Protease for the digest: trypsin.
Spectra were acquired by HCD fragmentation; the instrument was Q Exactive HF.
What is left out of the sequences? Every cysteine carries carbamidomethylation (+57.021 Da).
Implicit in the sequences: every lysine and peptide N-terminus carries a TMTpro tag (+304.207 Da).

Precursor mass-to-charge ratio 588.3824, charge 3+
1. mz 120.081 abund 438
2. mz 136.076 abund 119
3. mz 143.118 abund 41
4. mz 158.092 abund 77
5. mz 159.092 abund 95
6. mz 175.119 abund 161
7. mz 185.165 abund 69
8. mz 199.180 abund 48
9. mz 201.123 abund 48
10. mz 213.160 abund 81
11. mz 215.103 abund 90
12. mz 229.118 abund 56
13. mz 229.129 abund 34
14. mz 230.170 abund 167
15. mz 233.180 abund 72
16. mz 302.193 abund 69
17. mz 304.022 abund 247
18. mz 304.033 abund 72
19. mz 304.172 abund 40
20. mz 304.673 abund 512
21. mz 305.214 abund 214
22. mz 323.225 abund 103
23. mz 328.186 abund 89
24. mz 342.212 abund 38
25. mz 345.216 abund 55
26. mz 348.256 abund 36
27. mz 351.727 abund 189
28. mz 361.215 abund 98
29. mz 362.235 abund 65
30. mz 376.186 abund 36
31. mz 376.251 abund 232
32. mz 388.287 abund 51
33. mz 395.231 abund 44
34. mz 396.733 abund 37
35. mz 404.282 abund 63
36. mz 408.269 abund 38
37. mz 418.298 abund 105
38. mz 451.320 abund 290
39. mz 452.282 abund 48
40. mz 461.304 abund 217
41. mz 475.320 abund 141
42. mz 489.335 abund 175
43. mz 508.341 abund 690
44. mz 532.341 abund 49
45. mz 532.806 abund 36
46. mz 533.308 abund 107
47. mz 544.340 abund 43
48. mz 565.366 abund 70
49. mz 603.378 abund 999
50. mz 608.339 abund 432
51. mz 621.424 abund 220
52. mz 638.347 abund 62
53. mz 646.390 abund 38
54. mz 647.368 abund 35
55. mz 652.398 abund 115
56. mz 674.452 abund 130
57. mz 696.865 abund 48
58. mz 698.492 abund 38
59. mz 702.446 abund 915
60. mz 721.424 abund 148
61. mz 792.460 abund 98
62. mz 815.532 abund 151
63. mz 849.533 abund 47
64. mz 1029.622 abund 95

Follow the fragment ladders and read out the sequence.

Since the precursor at m/z 588.3824 has charge 3+, its neutral mass is 1762.125 Da.

y ions, from the C-terminus, starting at water plus a proton (19.018):
y1 451.320: +432.302 = K(+304.21)
y2 508.341: +57.021 = G
y3 621.424: +113.083 = L/I
y5 849.533: +228.109 = a gap, perhaps D + L/I, or E + V, or M + P
Last y ion to MH+: 913.60 = an unread stretch

Start at 1.007 (a proton) and follow the b series from the N-terminus:
b1 376.251: +375.244 = A with the terminal +304.21
b2 489.335: +113.084 = L/I
b3 603.378: +114.043 = N
b4 702.446: +99.068 = V
b5 815.532: +113.086 = L/I
b7 1029.622: +214.090 = a gap, perhaps D + V

Between the cleavages of b 815.532 and y 849.533, by the precursor mass: 99.07 = V
Between the cleavages of b 1029.622 and y 849.533, by the precursor mass: 115.02 = D
Between the cleavages of b 1029.622 and y 621.424, by the precursor mass: 113.09 = L/I

The peptide comes out as ALNVIVDLLGK, calculated mass 1762.121 Da. These steps cannot tell L from I.

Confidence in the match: 99%
Peak identities: internal VI-CO at 185.165, internal DL-CO at 201.123, internal VI at 213.160, internal VD at 215.103, internal DL at 229.118, cleaved tag at 305.214, internal IVD at 328.186, a1 at 348.256, b1 at 376.251, y1 at 451.320, b2 at 489.335, y2 at 508.341, b3 at 603.378, y3 at 621.424, a4 at 674.452, b4 at 702.446, b5 at 815.532, y5 at 849.533, b7 at 1029.622